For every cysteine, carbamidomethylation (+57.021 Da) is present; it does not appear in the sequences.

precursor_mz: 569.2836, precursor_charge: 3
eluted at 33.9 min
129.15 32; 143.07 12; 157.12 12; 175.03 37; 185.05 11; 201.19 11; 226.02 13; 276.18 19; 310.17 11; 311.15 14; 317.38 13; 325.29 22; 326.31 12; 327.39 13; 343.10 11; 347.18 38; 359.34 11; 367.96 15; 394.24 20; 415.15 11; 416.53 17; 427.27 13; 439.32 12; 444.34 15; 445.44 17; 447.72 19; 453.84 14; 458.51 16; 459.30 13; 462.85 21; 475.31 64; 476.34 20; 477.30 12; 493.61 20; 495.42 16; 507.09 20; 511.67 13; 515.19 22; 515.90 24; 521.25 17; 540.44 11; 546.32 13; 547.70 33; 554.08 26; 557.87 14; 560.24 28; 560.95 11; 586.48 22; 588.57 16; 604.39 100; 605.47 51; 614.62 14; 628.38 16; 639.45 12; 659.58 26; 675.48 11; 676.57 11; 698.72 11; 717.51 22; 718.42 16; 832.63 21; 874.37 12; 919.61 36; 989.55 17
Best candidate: DKVTSGAQSDIEQATR
Certainty: secure, 99%
Mods: none
Monoisotopic mass: 1704.8279 Da
Share of listed intensity explained: 45%
Bond coverage: 11 of 15
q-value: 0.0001
Protein: ATP-dependent zinc metalloprotease FtsH (ftsH, A0A1S1P8X0)
Taxon: Methylorubrum extorquens
Neutral mass: 1704.829 Da
Order taken from the database: D1-V3, S5-A7
Ions assigned: 175.03 y1, 276.18 y2, 347.18 y3, 475.31 y4, 604.39 y5, 717.51 y6, 832.63 y7, 919.61 y8, 343.10 b3, 444.34 b4, 659.58 b7, 394.24 b8^2+, 874.37 b9, 989.55 b10, 495.42 b10^2+, 325.29 b3-H2O, 427.27 b4-NH3, 588.57 y11^2+ or b6, 476.34 y4 iso1, 605.47 y5 iso1

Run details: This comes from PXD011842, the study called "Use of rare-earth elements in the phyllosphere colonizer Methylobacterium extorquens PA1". The biological source of the sample is Methylorubrum extorquens PA1. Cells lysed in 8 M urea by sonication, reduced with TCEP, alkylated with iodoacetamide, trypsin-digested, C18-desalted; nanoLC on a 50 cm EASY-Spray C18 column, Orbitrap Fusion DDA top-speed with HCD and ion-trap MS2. Conditions of this sample: strain: PA1; material: bacterial cells. Proteolysis was carried out with trypsin. Instrument: Orbitrap Fusion; fragmentation: HCD. Expect fragment mass errors of up to 0.5 m/z.